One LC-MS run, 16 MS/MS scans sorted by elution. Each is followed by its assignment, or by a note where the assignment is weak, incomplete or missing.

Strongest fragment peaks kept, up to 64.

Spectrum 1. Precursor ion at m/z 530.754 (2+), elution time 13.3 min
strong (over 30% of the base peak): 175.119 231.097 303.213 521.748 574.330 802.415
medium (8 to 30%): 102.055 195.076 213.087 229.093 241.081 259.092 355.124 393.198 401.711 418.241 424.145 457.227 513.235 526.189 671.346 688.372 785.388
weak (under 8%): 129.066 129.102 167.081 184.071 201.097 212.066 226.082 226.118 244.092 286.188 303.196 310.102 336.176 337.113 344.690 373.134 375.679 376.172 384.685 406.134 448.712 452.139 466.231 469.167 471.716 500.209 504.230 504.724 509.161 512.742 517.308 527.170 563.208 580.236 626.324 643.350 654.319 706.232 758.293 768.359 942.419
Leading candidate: EENNGVDKR
How sure: 99%
Matched intensity: 77% | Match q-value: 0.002 | Measured neutral mass: 1059.493 Da
Identified fragments: 175.119 [y_1], 303.213 [y_2], 418.241 [y_3], 517.308 [y_4], 574.330 [y_5], 688.372 [y_6], 344.690 [y_6(2+)], 802.415 [y_7], 401.711 [y_7(2+)], 466.231 [y_8(2+)], 259.092 [b_2], 373.134 [b_3], 758.293 [b_7], 286.188 [y_2-NH3], 671.346 [y_6-NH3], 336.176 [y_6-NH3(2+)], 785.388 [y_7-NH3], 393.198 [y_7-NH3(2+)], 457.227 [y_8-H2O(2+)], 241.081 [b_2-H2O], 355.124 [b_3-H2O], 469.167 [b_4-H2O], 526.189 [b_5-H2O], 527.170 [b_5-NH3], 102.055 [a_1], 231.097 [a_2], 521.748 [precursor-H2O(2+)], 201.097 [int NN-CO], 226.082 [int EN-H2O], 229.093 [int NN], 244.092 [int EN]

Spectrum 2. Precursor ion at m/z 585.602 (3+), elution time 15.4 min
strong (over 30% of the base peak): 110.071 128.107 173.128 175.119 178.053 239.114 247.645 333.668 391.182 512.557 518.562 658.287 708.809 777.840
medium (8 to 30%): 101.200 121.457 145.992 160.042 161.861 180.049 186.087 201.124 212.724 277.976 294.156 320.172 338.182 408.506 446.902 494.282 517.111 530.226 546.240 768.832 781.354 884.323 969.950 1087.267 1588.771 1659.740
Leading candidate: VTHTGQAYDDGDYRR picked at isotope +1
How sure: 99%
Matched intensity: 62% | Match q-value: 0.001 | Measured neutral mass: 1753.784 Da (M+1 peak)
Identified fragments: 175.119 [y_1], 494.282 [y_3], 247.645 [y_3(2+)], 333.668 [y_5(2+)], 781.354 [y_6], 391.182 [y_6(2+)], 530.226 [y_8(2+)], 658.287 [y_11(2+)], 708.809 [y_12(2+)], 518.562 [y_13(3+)], 201.124 [b_2], 338.182 [b_3], 768.832 [y_13-NH3(2+)], 320.172 [b_3-H2O], 173.128 [a_2], 186.087 [int GQ], 239.114 [int TH], 110.071 [H immonium]

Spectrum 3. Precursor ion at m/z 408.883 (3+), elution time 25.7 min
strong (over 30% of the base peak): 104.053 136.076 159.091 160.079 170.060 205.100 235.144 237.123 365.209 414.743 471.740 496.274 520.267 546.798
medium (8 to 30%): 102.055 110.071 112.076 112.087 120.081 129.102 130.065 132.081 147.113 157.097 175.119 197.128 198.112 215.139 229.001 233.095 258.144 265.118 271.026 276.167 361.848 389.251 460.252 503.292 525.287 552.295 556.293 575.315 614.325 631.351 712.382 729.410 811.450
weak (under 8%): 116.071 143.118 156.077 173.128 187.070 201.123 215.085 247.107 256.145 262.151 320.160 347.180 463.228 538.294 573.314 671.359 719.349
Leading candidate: MTYVGVGANRR picked at isotope +1
How sure: 99%
Matched intensity: 52% | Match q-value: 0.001 | Measured neutral mass: 1223.627 Da (M+1 peak)
Identified fragments: 175.119 [y_1], 729.410 [y_7], 365.209 [y_7(2+)], 414.743 [y_8(2+)], 496.274 [y_9(2+)], 546.798 [y_10(2+)], 233.095 [b_2], 556.293 [y_5-NH3], 712.382 [y_7-NH3], 811.450 [y_8-NH3], 215.085 [b_2-H2O], 205.100 [a_2], 129.102 [int VG-CO], 157.097 [int VG], 237.123 [int TY-CO], 247.107 [int TY-H2O], 265.118 [int TY], 320.160 [int YVG], 104.053 [M immonium], 112.087 [R-NH3 immonium], 136.076 [Y immonium]

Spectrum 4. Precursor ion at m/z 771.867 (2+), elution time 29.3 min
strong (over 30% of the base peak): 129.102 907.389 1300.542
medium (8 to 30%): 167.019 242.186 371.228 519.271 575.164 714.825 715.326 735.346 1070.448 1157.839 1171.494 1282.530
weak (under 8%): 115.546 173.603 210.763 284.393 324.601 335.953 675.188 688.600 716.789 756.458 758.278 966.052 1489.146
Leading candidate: IKETYGDTDAIC(cam)R picked at isotope +1
How sure: 99%
Matched intensity: 46% | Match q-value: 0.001 | Measured neutral mass: 1541.719 Da (M+1 peak)
Identified fragments: 519.271 [y_4], 735.346 [y_6], 907.389 [y_8], 1070.448 [y_9], 1171.494 [y_10], 1300.542 [y_11], 714.825 [y_12(2+)], 242.186 [b_2], 371.228 [b_3], 1282.530 [y_11-H2O], 715.326 [y_12(2+)+i]

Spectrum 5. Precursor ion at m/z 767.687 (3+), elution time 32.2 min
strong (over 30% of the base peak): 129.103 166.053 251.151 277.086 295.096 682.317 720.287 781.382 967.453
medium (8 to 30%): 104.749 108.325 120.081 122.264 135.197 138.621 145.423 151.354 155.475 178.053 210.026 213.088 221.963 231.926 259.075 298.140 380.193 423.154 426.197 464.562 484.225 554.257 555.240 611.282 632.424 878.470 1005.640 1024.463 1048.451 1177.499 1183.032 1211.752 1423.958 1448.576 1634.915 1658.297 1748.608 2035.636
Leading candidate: LHESSGAVAN(deam)GVEEKAPEAQEM(ox) picked at isotope +1
How sure: 90%
Matched intensity: 59% | Measured neutral mass: 2300.039 Da (M+1 peak)
Identified fragments: 166.053 [y_1], 295.096 [y_2], 423.154 [y_3], 720.287 [y_6], 1048.451 [y_9], 1177.499 [y_10], 251.151 [b_2], 380.193 [b_3], 554.257 [b_5], 611.282 [b_6], 682.317 [b_7], 781.382 [b_8], 967.453 [b_10], 484.225 [b_10(2+)], 1024.463 [b_11], 277.086 [y_2-H2O], 298.140 [int APE], 426.197 [int PEAQ], 555.240 [int PEAQE]

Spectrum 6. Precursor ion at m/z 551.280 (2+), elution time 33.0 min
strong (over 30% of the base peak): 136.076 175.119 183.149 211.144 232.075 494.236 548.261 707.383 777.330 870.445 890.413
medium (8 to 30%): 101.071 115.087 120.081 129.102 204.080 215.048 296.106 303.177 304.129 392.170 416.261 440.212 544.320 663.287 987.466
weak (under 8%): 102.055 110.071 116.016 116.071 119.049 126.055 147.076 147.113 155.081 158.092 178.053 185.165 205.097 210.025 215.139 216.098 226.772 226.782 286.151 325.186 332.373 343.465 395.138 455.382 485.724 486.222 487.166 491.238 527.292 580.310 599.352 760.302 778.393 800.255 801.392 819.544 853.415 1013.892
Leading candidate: IPLNDGVGC(cam)R picked at isotope +1
How sure: 99%
Matched intensity: 43% | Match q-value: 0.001 | Measured neutral mass: 1100.545 Da (M+1 peak)
Identified fragments: 175.119 [y_1], 392.170 [y_3], 491.238 [y_4], 548.261 [y_5], 663.287 [y_6], 777.330 [y_7], 890.413 [y_8], 987.466 [y_9], 494.236 [y_9(2+)], 211.144 [b_2], 158.092 [y_1-NH3], 760.302 [y_7-NH3], 485.724 [y_9-NH3(2+)], 183.149 [a_2], 325.186 [int PLN], 440.212 [int PLND], 486.222 [y_9-NH3(2+)+i]

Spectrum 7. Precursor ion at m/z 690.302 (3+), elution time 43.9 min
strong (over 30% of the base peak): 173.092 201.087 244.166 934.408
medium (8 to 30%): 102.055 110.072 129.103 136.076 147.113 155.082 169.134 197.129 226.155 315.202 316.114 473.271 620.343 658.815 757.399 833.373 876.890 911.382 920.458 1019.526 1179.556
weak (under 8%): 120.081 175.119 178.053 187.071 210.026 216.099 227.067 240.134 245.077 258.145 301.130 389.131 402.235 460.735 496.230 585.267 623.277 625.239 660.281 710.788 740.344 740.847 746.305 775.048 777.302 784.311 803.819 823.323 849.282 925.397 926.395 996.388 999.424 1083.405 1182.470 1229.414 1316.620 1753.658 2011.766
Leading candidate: AEDSGEYHC(cam)VYHFASAPK picked at isotope +1
How sure: 99%
Matched intensity: 76% | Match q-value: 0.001 | Measured neutral mass: 2067.884 Da (M+1 peak)
Identified fragments: 147.113 [y_1], 244.166 [y_2], 315.202 [y_3], 402.235 [y_4], 473.271 [y_5], 620.343 [y_6], 757.399 [y_7], 920.458 [y_8], 460.735 [y_8(2+)], 1019.526 [y_9], 1179.556 [y_10], 1316.620 [y_11], 658.815 [y_11(2+)], 740.344 [y_12(2+)], 833.373 [y_14(2+)], 876.890 [y_15(2+)], 934.408 [y_16(2+)], 623.277 [y_16(3+)], 201.087 [b_2], 316.114 [b_3], 129.103 [y_1-H2O], 226.155 [y_2-H2O], 925.397 [y_16-H2O(2+)], 173.092 [a_2], 187.071 [int GE], 227.067 [int ED-H2O], 245.077 [int ED], 301.130 [int YH], 389.131 [int EDSG], 102.055 [E immonium], 110.072 [H immonium], 120.081 [F immonium], 136.076 [Y immonium], 740.847 [y_12(2+)+i]

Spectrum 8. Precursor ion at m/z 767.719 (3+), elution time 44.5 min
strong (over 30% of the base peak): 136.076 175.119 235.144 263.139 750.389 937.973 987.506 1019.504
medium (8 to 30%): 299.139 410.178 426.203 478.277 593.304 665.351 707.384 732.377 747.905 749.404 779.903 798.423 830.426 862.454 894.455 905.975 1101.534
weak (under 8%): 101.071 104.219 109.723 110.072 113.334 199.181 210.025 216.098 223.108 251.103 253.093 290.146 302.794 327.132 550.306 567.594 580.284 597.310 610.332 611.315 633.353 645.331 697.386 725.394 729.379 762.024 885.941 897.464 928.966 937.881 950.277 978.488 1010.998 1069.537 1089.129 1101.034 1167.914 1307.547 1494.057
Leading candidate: VYYSQTTQTESRPLM(ox)GPGIR picked at isotope +1
How sure: 90%
Runners-up: VYYSQTTQTESRPLMGP(ox)GIR picked at isotope +1 (confidence 10%)
The doubt is over which residue is modified.
Matched intensity: 73% | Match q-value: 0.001 | Measured neutral mass: 2300.135 Da (M+1 peak)
Identified fragments for the first candidate: 175.119 [y_1], 550.306 [y_10(2+)], 665.351 [y_12(2+)], 729.379 [y_13(2+)], 779.903 [y_14(2+)], 830.426 [y_15(2+)], 894.455 [y_16(2+)], 937.973 [y_17(2+)], 1019.504 [y_18(2+)], 1101.034 [y_19(2+)], 263.139 [b_2], 426.203 [b_3], 633.353 [y_12-CH4SO(2+)], 747.905 [y_14-CH4SO(2+)], 798.423 [y_15-CH4SO(2+)], 862.454 [y_16-CH4SO(2+)], 885.941 [y_16-NH3(2+)], 905.975 [y_17-CH4SO(2+)], 928.966 [y_17-H2O(2+)], 987.506 [y_18-CH4SO(2+)], 1010.998 [y_18-NH3(2+)], 235.144 [a_2], 216.098 [int SQ], 223.108 [int YS-CO], 251.103 [int YS], 299.139 [int YY-CO], 327.132 [int YY], 101.071 [Q immonium], 136.076 [Y immonium], 1101.534 [y_19(2+)+i]

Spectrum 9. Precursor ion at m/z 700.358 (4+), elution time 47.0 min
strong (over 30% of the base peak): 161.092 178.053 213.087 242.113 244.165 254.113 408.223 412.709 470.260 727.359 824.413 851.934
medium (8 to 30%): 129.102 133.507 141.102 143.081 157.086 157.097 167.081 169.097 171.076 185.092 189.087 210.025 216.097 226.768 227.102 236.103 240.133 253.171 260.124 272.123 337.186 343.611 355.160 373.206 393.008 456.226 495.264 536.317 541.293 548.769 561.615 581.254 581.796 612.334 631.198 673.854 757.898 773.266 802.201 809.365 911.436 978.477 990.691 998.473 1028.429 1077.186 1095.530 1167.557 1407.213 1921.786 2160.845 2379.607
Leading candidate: TSALLDN(deam)HSNLKPAPAAPSSPDAAPEPK picked at isotope +1
How sure: 50%
Runners-up: TSALLDNHSN(deam)LKPAPAAPSSPDAAPEPK picked at isotope +1 (confidence 35%)
Measured neutral mass: 2797.403 Da (M+1 peak)
Identified fragments for the first candidate: 244.165 [y_2], 470.260 [y_4], 541.293 [y_5], 612.334 [y_6], 727.359 [y_7], 824.413 [y_8], 412.709 [y_8(2+)], 911.436 [y_9], 456.226 [y_9(2+)], 998.473 [y_10], 1095.530 [y_11], 189.087 [b_2], 260.124 [b_3], 373.206 [b_4], 1167.557 [b_11], 851.934 [b_17(2+)], 129.102 [y_1-H2O], 171.076 [b_2-H2O], 242.113 [b_3-H2O], 161.092 [a_2], 141.102 [int PA-CO], 143.081 [int AA], 157.097 [int PS-CO], 167.081 [int PS-H2O], 169.097 [int PA], 185.092 [int PS], 213.087 [int PD], 227.102 [int PE], 240.133 [int APA], 254.113 [int PSS-H2O], 272.123 [int PSS], 337.186 [int PAPA], 355.160 [int PDAA], 408.223 [int PAPAA], 581.254 [int PDAAPE]

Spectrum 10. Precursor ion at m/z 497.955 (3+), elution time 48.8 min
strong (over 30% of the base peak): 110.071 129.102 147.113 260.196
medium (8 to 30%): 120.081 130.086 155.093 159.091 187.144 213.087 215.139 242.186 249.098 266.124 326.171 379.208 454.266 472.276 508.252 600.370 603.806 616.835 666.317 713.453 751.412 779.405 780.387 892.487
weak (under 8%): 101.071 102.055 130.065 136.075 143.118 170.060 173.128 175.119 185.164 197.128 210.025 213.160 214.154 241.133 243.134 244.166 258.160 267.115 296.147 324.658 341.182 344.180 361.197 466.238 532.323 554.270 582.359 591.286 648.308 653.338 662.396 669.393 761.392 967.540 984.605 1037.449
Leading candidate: HQIETGLLKPDLK
How sure: 99%
Matched intensity: 76% | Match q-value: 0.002 | Measured neutral mass: 1490.843 Da
Identified fragments: 147.113 [y_1], 260.196 [y_2], 472.276 [y_4], 600.370 [y_5], 713.453 [y_6], 984.605 [y_9], 266.124 [b_2], 379.208 [b_3], 508.252 [b_4], 666.317 [b_6], 779.405 [b_7], 892.487 [b_8], 616.835 [b_11(2+)], 129.102 [y_1-H2O], 130.086 [y_1-NH3], 242.186 [y_2-H2O], 454.266 [y_4-H2O], 582.359 [y_5-H2O], 249.098 [b_2-NH3], 361.197 [b_3-H2O], 591.286 [b_5-H2O], 296.147 [b_5-H2O(2+)], 648.308 [b_6-H2O], 324.658 [b_6-H2O(2+)], 761.392 [b_7-H2O], 751.412 [a_7], 213.087 [int PD], 215.139 [int IE-CO], 243.134 [int IE], 326.171 [int PDL], 341.182 [int KPD], 344.180 [int IET], 101.071 [Q immonium], 102.055 [E immonium], 110.071 [H immonium]

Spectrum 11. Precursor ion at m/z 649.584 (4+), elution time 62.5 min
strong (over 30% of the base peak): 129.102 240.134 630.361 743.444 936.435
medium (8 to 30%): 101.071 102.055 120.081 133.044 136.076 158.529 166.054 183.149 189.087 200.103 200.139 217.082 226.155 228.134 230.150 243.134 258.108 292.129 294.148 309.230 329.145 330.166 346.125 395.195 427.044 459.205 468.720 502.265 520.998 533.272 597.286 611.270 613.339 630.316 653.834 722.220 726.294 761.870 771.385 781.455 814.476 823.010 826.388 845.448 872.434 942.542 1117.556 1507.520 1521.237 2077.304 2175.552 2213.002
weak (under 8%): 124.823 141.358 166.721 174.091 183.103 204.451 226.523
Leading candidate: KPYQLIAQESEIEKPIDSETKM(ox) picked at isotope +2
How sure: 99%
Matched intensity: 51% | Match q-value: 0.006 | Measured neutral mass: 2594.307 Da (M+2 peak)
Identified fragments: 166.054 [y_1], 294.148 [y_2], 395.195 [y_3], 611.270 [y_5], 726.294 [y_6], 936.435 [y_8], 468.720 [y_8(2+)], 597.286 [y_10(2+)], 653.834 [y_11(2+)], 761.870 [y_13(2+)], 826.388 [y_14(2+)], 226.155 [b_2], 630.361 [b_5], 743.444 [b_6], 814.476 [b_7], 942.542 [b_8], 230.150 [y_2-CH4SO], 872.434 [y_8-CH4SO], 613.339 [b_5-NH3], 329.145 [int AQE], 330.166 [int SEI], 346.125 [int ESE], 459.205 [int ESEI], 502.265 [int PYQL], 101.071 [Q immonium], 102.055 [E immonium], 136.076 [Y immonium]

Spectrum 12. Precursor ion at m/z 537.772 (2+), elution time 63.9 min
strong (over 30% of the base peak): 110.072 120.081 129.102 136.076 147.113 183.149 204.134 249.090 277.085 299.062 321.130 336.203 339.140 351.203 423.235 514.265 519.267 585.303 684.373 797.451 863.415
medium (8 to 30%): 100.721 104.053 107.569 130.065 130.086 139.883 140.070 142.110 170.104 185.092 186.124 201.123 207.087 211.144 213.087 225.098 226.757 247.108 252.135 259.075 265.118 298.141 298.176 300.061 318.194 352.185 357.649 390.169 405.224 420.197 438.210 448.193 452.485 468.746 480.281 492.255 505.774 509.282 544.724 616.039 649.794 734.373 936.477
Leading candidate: M(ox)ELVAYFGK picked at isotope +1
How sure: 99%
Matched intensity: 41% | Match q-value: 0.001 | Measured neutral mass: 1073.529 Da (M+1 peak)
Identified fragments: 147.113 [y_1], 204.134 [y_2], 351.203 [y_3], 514.265 [y_4], 585.303 [y_5], 684.373 [y_6], 797.451 [y_7], 277.085 [b_2], 390.169 [b_3], 129.102 [y_1-H2O], 130.086 [y_1-NH3], 186.124 [y_2-H2O], 213.087 [b_2-CH4SO], 259.075 [b_2-H2O], 249.090 [a_2], 104.053 [M immonium], 120.081 [F immonium], 136.076 [Y immonium]

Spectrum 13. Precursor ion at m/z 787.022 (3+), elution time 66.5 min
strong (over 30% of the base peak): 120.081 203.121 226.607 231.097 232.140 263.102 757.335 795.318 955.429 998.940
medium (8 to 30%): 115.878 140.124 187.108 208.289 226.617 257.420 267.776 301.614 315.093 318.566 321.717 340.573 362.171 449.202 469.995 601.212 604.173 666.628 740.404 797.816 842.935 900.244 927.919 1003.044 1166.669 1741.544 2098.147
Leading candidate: FDVSPESPDHYLVDHC(cam)IDGR picked at isotope +1
How sure: 90%
Matched intensity: 39% | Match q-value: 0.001 | Measured neutral mass: 2358.044 Da (M+1 peak)
Identified fragments: 232.140 [y_2], 757.335 [y_6], 955.429 [y_16(2+)], 998.940 [y_17(2+)], 263.102 [b_2], 362.171 [b_3], 449.202 [b_4], 120.081 [F immonium]

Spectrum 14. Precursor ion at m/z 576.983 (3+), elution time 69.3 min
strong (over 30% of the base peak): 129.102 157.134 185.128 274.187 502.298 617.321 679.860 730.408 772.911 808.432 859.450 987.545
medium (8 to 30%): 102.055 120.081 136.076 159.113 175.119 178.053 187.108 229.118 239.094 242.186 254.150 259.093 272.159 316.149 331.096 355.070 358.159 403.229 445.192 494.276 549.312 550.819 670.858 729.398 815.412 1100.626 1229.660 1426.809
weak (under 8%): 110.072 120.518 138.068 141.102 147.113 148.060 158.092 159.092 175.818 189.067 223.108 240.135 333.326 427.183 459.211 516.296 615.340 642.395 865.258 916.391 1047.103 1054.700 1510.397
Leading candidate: LASVEELKEIDVEVR
How sure: 99%
Matched intensity: 74% | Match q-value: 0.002 | Measured neutral mass: 1727.927 Da
Identified fragments: 175.119 [y_1], 274.187 [y_2], 403.229 [y_3], 502.298 [y_4], 617.321 [y_5], 730.408 [y_6], 859.450 [y_7], 987.545 [y_8], 494.276 [y_8(2+)], 1100.626 [y_9], 550.819 [y_9(2+)], 615.340 [y_10(2+)], 679.860 [y_11(2+)], 729.398 [y_12(2+)], 772.911 [y_13(2+)], 808.432 [y_14(2+)], 185.128 [b_2], 272.159 [b_3], 158.092 [y_1-NH3], 670.858 [y_11-H2O(2+)], 254.150 [b_3-H2O], 157.134 [a_2], 159.113 [int SV-CO], 187.108 [int SV], 229.118 [int VE], 242.186 [int LK], 259.093 [int EE], 316.149 [int SVE], 358.159 [int VEE], 445.192 [int SVEE], 102.055 [E immonium]

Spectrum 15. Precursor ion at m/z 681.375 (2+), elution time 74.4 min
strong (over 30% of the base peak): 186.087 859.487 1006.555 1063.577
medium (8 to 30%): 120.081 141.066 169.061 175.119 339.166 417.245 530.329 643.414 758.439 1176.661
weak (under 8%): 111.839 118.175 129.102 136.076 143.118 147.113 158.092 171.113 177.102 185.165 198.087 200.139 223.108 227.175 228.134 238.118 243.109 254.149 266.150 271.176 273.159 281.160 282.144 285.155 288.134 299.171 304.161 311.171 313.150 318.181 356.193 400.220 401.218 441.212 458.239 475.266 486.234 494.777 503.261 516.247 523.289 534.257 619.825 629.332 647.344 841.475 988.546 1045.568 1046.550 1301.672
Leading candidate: ANLGFTDILLER
How sure: 99%
Matched intensity: 85% | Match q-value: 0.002 | Measured neutral mass: 1360.735 Da
Identified fragments: 175.119 [y_1], 304.161 [y_2], 417.245 [y_3], 530.329 [y_4], 643.414 [y_5], 758.439 [y_6], 859.487 [y_7], 1006.555 [y_8], 1063.577 [y_9], 1176.661 [y_10], 186.087 [b_2], 299.171 [b_3], 356.193 [b_4], 503.261 [b_5], 400.220 [y_3-NH3], 841.475 [y_7-H2O], 988.546 [y_8-H2O], 494.777 [y_8-H2O(2+)], 1045.568 [y_9-H2O], 1046.550 [y_9-NH3], 523.289 [y_9-H2O(2+)], 169.061 [b_2-NH3], 281.160 [b_3-H2O], 282.144 [b_3-NH3], 339.166 [b_4-NH3], 486.234 [b_5-NH3], 158.092 [a_2], 271.176 [a_3], 475.266 [a_5], 143.118 [int LG-CO], 171.113 [int LG], 200.139 [int NL-CO], 227.175 [int IL], 228.134 [int NL], 285.155 [int NLG], 318.181 [int LGF], 120.081 [F immonium]

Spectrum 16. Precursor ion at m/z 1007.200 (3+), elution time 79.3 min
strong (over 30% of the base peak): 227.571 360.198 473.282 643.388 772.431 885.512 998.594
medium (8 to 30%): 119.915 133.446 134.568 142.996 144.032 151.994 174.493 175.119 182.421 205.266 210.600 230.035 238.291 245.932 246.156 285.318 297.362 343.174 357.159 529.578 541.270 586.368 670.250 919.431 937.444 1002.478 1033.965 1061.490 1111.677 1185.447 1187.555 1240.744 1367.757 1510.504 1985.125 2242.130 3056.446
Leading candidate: MATAFNTTVAALEDELTQLILEGLINAR picked at isotope +1
How sure: 90%
Matched intensity: 55% | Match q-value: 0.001 | Measured neutral mass: 3018.578 Da (M+1 peak)
Identified fragments: 175.119 [y_1], 246.156 [y_2], 360.198 [y_3], 473.282 [y_4], 586.368 [y_5], 643.388 [y_6], 772.431 [y_7], 885.512 [y_8], 998.594 [y_9], 1111.677 [y_10], 937.444 [b_9], 343.174 [y_3-NH3], 357.159 [b_4-H2O], 919.431 [b_9-H2O]

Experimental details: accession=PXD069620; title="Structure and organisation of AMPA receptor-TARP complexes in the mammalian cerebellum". The sample was sourced from Sus scrofa domesticus. Sample details: material: cerebellar synaptosome AMPA receptor complexes; treatment: GluA4 nanobody (Nb74) pull-down. Digest: trypsin. Data were collected with HCD fragmentation on Q Exactive Plus.